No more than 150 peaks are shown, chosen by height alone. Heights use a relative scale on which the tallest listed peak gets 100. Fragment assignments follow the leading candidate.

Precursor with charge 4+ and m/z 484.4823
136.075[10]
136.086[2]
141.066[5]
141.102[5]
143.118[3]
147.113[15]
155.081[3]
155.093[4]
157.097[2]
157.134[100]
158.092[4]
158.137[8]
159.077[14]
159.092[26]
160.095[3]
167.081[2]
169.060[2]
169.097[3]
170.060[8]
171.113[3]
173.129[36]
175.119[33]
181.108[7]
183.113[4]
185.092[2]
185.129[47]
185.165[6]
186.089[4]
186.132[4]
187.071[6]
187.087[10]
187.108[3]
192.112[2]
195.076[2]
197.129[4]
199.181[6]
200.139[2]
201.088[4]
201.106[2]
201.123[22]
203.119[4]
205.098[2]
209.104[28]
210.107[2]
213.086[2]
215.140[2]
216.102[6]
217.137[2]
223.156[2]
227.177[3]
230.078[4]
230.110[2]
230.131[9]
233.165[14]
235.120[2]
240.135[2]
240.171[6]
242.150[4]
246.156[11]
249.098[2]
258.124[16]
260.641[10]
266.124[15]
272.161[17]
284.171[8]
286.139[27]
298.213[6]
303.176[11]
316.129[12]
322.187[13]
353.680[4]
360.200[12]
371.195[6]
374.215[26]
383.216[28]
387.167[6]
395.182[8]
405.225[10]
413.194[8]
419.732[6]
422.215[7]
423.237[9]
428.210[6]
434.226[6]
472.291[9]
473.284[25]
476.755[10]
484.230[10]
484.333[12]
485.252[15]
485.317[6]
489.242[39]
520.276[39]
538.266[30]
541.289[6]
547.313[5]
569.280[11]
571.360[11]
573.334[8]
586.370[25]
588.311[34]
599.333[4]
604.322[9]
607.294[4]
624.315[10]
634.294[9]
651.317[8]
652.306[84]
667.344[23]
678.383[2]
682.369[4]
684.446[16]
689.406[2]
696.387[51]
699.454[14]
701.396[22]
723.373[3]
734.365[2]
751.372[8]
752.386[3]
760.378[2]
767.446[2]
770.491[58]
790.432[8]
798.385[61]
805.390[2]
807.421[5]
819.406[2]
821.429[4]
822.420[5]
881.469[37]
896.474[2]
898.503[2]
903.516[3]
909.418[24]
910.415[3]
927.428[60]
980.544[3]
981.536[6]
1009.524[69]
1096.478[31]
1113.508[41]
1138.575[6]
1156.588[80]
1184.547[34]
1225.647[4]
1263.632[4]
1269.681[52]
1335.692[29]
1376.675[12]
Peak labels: 175.119: y(1) +R, 246.156: y(2) +A, 383.216: y(3) +H, 192.112: y(3)^2+, 520.276: y(4) +H, 260.641: y(4)^2+, 667.344: y(5) +F, 798.385: y(6) +M, 927.428: y(7) +E, 1113.508: y(8) +W, 1184.547: y(9) +A, 209.104: b(2) +HA, 322.187: b(3) +L, 423.237: b(4) +T, 538.266: b(5) +D, 652.306: b(6) +N, 751.372: b(7) +V, 822.420: b(8) +A, 158.092: y(1)-NH3, 909.418: y(7)-H2O, 1096.478: y(8)-NH3, 405.225: b(4)-H2O, 203.119: b(4)-H2O^2+, 634.294: b(6)-H2O, 805.390: b(8)-NH3, 181.108: a(2), 624.315: a(6), 723.373: a(7), 387.167: internal AWE, 159.092: imm W, 160.095: imm W iso1, 210.107: b(2) iso1, 752.386: b(7) iso1, 910.415: y(7)-H2O iso1
Candidates, best first:
#1 HALTDNVAWEMFHHAR (0.99)
PTMs: none | Chemical formula: C86H123N27O23S | Theoretical neutral mass: 1933.9006 Da | Intensity explained: 33% | Backbone bonds with an ion: 14 of 15 | Protein match: Ribosomal RNA large subunit methyltransferase G (rlmG, A0A144FWY2) | Protein's organism: Enterobacter cloacae | Neutral mass: 1933.900 Da

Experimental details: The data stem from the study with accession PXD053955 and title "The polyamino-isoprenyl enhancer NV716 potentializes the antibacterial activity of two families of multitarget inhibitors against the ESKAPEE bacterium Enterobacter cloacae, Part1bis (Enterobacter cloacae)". The sample under study is from Enterobacter cloacae. Conditions of this sample: strain: ATCC 23355; material: cell lysate; extract: streptavidin enrichment of click-labelled proteins. Proteins were subjected to digestion with trypsin. Acquisition instrument: Q Exactive Plus. These are deconvoluted peaks, so an ion of higher charge, the precursor included, can appear at its 1+ m/z.